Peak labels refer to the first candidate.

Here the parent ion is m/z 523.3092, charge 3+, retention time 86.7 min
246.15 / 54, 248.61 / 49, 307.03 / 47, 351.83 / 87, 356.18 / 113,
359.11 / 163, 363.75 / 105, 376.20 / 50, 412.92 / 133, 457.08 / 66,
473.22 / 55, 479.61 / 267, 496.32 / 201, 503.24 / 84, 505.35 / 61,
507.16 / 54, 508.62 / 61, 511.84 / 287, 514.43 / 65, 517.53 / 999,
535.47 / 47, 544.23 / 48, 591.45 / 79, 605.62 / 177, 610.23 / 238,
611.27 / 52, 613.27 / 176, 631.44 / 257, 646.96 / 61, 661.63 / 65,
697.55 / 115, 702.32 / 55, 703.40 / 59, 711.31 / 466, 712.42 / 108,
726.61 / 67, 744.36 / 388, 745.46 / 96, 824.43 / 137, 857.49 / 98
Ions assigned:
246.15: y_2
359.11: y_3
496.32: y_4
248.61: y_4++
610.23: y_5
711.31: y_6
356.18: y_6++
824.43: y_7
412.92: y_7++
457.08: b_2
544.23: b_3
631.44: b_4
744.36: b_5
857.49: b_6
479.61: b_7++
697.55: b_11++
613.27: b_4-H2O
605.62: b_9++ or y_11++
517.53: prec-H2O+++
611.27: y_5 iso1
712.42: y_6 iso1
745.46: b_5 iso1
Plausible peptides: {"[TMT6plex]-QVSSLLTNHLAR": 0.99}
Theoretical neutral mass: 1566.9045 Da; Error: +0.8 ppm; Backbone bonds with an ion: 10 of 11; Precursor neutral mass: 1566.906 Da; Order taken from the database: Q1-V2

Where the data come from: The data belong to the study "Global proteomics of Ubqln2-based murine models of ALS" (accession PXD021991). Species listed for the study: Homo sapiens and Mus musculus. Sample details: material: hippocampus; tmt channels: Ubqln2 knockout and wild type littermates mixed; method: TMT10-plex SPS-MS3, Orbitrap Fusion; fraction: 4. The proteins were cleaved with trypsin. MS/MS fragmentation: CID. The fragment scans are low resolution (about ±0.5 m/z).